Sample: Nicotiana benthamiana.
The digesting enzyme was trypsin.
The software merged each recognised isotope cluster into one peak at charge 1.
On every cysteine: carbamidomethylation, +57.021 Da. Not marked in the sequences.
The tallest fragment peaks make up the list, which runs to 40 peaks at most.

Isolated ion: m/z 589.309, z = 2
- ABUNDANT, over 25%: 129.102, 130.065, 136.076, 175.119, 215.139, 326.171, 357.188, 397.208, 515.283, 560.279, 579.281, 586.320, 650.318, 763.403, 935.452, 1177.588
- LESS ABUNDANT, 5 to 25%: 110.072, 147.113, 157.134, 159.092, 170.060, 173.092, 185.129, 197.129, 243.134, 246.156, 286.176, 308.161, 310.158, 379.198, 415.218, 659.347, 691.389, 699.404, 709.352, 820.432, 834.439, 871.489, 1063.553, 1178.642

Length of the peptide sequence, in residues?
A total of 11 residues.

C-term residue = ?
The residue is lysine (K).

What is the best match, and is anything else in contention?
EITALAPTSM[Oxidation]K, near certain, 99%

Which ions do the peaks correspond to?
y1-H2O 129.102 | y1 147.113 | a2 215.139 | b2 243.134 | internal ITA 286.176 | b3-H2O 326.171 | b4-H2O 397.208 | b4 415.218 | y5-CH4SO 515.283 | y5 579.281 | y6-CH4SO 586.320 | y6 650.318 | y7-CH4SO 699.404 | y7 763.403 | y8 834.439 | y9-CH4SO 871.489